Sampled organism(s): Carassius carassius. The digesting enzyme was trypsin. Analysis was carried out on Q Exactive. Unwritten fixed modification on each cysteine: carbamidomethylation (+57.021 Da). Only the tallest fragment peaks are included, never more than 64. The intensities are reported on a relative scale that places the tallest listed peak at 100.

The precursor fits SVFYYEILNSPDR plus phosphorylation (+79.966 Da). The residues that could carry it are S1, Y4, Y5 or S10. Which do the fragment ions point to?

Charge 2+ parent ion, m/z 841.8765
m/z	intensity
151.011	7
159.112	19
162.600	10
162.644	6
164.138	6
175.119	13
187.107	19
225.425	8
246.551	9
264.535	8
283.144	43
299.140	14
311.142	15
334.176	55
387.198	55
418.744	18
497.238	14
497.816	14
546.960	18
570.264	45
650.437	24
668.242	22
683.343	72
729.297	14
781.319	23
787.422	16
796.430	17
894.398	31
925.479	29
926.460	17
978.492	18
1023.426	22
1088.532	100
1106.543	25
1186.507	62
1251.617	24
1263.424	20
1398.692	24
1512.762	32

Looking at y5+ at 668.242, y6+ at 781.319 and y7+ at 894.398, the match is with S10, not with Y5. Ion evidence (y6+ at 781.319, y7+ at 894.398 and y9+ at 1186.507) fits S10, not Y4. The signal assigned to b3+ at 334.176, y7+ at 894.398 and y9+ at 1186.507 is compatible with S10 and not with S1. The location is S10: SVFYYEILNS(ph)PDR.

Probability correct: 99%
Assignments:
| m/z | ion |
|---|---|
| 159.112 | a2+ |
| 175.119 | y1+ |
| 187.107 | b2+ |
| 334.176 | b3+ |
| 387.198 | y3+ |
| 497.238 | b4+ |
| 570.264 | y5-H3PO4+ |
| 668.242 | y5+ |
| 683.343 | y6-H3PO4+ |
| 781.319 | y6+ |
| 796.430 | y7-H3PO4+ |
| 894.398 | y7+ |
| 925.479 | y8-H3PO4+ |
| 1088.532 | y9-H3PO4+ |
| 1186.507 | y9+ |
| 1251.617 | y10-H3PO4+ |
| 1398.692 | y11-H3PO4+ |